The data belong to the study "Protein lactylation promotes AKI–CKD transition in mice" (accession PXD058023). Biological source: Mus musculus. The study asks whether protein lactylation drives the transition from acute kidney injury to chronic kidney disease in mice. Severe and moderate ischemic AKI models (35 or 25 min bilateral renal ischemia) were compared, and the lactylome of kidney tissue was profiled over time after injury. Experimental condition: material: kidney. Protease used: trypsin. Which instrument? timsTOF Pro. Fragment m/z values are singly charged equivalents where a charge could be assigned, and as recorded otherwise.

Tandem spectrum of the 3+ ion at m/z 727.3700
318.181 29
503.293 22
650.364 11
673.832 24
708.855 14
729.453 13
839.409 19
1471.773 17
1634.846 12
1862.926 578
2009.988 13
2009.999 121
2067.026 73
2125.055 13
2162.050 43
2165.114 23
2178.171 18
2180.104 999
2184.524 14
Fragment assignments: b3 at 318.181, y4 at 503.293, y5 at 650.364, b12++ at 708.855, b14++ at 839.409, y12 at 1471.773, y13 at 1634.846, y15 at 1862.926, y16 at 2009.988, y17 at 2067.026, precursor at 2180.104
Interpretation: LGFPMYAHVDK[hydroxyisobutyryl]ANFTVQR - doubtful, 35%